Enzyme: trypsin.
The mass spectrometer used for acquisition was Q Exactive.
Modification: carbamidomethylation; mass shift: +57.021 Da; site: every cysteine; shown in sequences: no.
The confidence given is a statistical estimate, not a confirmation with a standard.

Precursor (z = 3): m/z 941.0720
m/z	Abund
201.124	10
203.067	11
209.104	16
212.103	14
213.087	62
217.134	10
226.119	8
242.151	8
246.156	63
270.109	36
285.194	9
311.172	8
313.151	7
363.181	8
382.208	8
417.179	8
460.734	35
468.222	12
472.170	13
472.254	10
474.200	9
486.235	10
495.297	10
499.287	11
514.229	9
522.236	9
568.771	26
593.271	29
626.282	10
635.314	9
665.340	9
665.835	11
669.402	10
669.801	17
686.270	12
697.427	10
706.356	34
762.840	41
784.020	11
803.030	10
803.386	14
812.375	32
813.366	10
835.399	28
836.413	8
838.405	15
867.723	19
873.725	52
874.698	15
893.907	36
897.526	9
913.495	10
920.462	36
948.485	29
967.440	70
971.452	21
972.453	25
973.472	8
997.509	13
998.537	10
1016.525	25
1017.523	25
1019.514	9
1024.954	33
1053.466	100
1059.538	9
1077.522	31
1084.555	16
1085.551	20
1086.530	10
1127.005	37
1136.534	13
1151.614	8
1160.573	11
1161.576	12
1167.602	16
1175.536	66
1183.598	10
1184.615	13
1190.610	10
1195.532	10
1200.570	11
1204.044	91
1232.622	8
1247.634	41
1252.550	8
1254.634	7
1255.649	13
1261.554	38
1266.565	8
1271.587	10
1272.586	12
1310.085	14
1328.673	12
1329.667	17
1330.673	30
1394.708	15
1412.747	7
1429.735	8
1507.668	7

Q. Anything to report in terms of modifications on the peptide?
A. None.

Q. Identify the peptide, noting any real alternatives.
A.
1) SDPDGPFGDFYVWSDTDERYPEAR, firm, 99%

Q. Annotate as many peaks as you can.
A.
b2: 203.067
internal DP: 213.087
y2: 246.156
internal PDG: 270.109
internal DGPF: 417.179
y7^2: 460.734
b5: 472.170
y4: 472.254
internal PDGPF: 514.229
y9^2: 568.771
y10^2: 626.282
y5: 635.314
y11^2: 669.801
y12^2: 762.840
y13^2: 812.375
y22^3: 873.725
y14^2: 893.907
y7: 920.462
y15^2: 967.440
y16^2: 1024.954
y17^2: 1053.466
y18^2: 1127.005
y9: 1136.534
y19^2: 1175.536
y20-NH3^2: 1195.532
y20^2: 1204.044
y21-H2O^2: 1252.550
y21^2: 1261.554
y22^2: 1310.085